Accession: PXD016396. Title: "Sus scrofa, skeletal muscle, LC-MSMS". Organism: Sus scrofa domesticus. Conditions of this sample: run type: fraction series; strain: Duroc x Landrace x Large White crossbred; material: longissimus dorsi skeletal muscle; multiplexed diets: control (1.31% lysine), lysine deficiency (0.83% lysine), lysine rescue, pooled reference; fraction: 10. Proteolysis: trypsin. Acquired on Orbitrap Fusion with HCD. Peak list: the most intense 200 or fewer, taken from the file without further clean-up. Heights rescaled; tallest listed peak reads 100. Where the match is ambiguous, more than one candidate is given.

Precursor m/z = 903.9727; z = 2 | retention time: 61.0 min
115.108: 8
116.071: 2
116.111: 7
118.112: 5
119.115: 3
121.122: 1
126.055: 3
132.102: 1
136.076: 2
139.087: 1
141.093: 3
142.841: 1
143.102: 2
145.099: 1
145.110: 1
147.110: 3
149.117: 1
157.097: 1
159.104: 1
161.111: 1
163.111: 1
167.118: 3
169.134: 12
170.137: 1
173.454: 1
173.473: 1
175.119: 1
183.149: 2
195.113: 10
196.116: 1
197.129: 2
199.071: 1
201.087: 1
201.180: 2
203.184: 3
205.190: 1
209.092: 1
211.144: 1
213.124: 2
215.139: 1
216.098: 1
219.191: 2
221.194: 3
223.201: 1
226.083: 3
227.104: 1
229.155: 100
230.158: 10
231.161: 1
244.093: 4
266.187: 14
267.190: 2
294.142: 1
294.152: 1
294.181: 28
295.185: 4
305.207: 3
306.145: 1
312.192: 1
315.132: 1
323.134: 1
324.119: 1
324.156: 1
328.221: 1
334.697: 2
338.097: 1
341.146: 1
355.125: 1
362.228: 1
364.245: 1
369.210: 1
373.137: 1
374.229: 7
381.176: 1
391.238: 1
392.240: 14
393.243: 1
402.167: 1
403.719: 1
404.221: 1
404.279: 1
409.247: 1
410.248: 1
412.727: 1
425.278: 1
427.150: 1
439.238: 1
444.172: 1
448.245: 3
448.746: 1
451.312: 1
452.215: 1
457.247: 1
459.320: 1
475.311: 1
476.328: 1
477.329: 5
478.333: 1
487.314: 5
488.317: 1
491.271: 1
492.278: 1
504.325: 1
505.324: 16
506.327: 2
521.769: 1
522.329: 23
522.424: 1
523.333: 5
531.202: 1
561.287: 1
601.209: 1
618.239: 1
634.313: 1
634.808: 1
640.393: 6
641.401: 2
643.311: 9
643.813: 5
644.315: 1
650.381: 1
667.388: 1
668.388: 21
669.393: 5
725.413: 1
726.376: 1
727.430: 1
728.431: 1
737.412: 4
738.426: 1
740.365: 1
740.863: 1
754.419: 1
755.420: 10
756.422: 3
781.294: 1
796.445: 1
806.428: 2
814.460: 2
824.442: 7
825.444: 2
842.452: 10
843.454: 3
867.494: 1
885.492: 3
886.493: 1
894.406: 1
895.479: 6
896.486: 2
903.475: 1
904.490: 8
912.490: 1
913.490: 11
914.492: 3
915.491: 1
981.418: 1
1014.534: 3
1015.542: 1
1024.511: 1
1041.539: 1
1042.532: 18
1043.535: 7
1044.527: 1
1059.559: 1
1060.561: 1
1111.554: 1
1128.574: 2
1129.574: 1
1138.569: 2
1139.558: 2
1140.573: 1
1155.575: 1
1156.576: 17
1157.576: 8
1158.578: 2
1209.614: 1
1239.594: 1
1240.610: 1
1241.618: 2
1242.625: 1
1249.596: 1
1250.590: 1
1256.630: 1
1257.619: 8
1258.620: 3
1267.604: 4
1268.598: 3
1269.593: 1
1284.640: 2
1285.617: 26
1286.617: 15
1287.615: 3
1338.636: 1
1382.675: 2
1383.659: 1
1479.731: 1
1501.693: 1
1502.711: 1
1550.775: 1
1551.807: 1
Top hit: [+304.2054]-SLYSSAENEPPVPL
Confidence: 99%
Not ruled out: n/a
PTMs: an iTRAQ 8-plex tag on the N-terminus
Intensity explained: 77%
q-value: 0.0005
Observed mass: 1805.931 Da
Assigned peaks: 115.108 tag reporter | 116.111 tag reporter | 118.112 tag reporter | 119.115 tag reporter | 121.122 tag reporter | 132.102 y1 | 136.076 Y immonium | 167.118 PP-CO internal | 169.134 PV-CO internal | 170.137 PV-CO internal isotope | 195.113 PP internal | 196.116 PP internal isotope | 197.129 PV internal | 201.087 AE internal | 209.092 EP-H2O internal | 211.144 y2-H2O | 216.098 EN-CO internal | 226.083 EN-H2O internal | 227.104 EP internal | 229.155 y2 | 230.158 y2 isotope | 231.161 y2 2nd isotope | 244.093 EN internal | 294.181 PPV internal | 295.185 PPV internal isotope | 306.145 EPP-H2O internal | 323.134 NEP-H2O internal | 324.156 EPP internal | 328.221 y3 | 341.146 NEP internal | 364.245 a1 | 392.240 b1 | 393.243 b1 isotope | 425.278 y4 | 444.172 AENE internal | 477.329 a2 | 478.333 a2 isotope | 487.314 b2-H2O | 488.317 b2-H2O isotope | 505.324 b2 | 506.327 b2 isotope | 522.329 y5 | 523.333 y5 isotope | 640.393 a3 | 641.401 a3 isotope | 650.381 b3-H2O | 668.388 b3 | 669.393 b3 isotope | 727.430 a4 | 728.431 a4 isotope | 737.412 b4-H2O | 755.420 b4 | 756.422 b4 isotope | 814.460 a5 | 824.442 b5-H2O | 825.444 b5-H2O isotope | 842.452 b5 | 843.454 b5 isotope | 885.492 a6 | 886.493 a6 isotope | 895.479 b6-H2O | 896.486 b6-H2O isotope | 913.490 b6 | 914.492 b6 isotope | 915.491 b6 2nd isotope | 1014.534 a7 | 1015.542 a7 isotope | 1024.511 b7-H2O | 1042.532 b7 | 1043.535 b7 isotope | 1128.574 a8 | 1129.574 a8 isotope | 1138.569 b8-H2O | 1139.558 y11 | 1156.576 b8 | 1157.576 b8 isotope | 1158.578 b8 2nd isotope | 1257.619 a9 | 1258.620 a9 isotope | 1267.604 b9-H2O | 1268.598 b9-H2O isotope | 1269.593 b9-H2O 2nd isotope | 1285.617 b9 | 1286.617 b9 isotope | 1287.615 b9 2nd isotope | 1382.675 b10 | 1479.731 b11